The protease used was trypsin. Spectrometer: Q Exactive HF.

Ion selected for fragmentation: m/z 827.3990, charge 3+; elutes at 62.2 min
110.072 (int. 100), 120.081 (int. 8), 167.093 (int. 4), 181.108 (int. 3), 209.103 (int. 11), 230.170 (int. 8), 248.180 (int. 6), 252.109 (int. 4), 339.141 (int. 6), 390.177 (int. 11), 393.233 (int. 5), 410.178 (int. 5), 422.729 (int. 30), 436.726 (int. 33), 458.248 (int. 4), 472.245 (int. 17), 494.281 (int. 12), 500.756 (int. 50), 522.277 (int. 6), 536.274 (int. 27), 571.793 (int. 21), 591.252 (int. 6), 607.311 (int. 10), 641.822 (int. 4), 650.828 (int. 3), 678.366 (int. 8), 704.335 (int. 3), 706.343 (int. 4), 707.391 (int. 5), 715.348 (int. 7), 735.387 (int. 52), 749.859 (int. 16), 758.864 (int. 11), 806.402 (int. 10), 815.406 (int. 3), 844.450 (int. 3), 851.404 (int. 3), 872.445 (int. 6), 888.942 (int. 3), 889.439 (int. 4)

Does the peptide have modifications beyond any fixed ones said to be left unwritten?
Yes, list a TMT 6/10/11-plex tag on the N-terminus.

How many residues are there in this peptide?
Number of residues: 22.

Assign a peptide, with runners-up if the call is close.
[+229.1629]-YTPSGHAGAAASESLFISNHAY (confident)

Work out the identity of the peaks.
110.072 -> imm. H; 120.081 -> imm. F; 181.108 -> internal HA-CO; 209.103 -> internal HA; 230.170 -> intact tag; 252.109 -> internal NH; 339.141 -> internal SNH; 390.177 -> y3+; 393.233 -> b1+; 410.178 -> internal SNHA; 436.726 -> b6++; 472.245 -> b7++; 494.281 -> b2+; 500.756 -> b8++; 536.274 -> b9++; 571.793 -> b10++; 591.252 -> y5+; 607.311 -> b11++; 641.822 -> b12-H2O++; 650.828 -> b12++; 678.366 -> b4+; 704.335 -> y6+; 706.343 -> b13-H2O++; 707.391 -> a5+; 715.348 -> b13++; 735.387 -> b5+; 749.859 -> b14-H2O++; 758.864 -> b14++; 806.402 -> b15-H2O++; 815.406 -> b15++; 844.450 -> a6+; 851.404 -> y7+; 872.445 -> b6+; 888.942 -> b16++; 889.439 -> b16++ isotope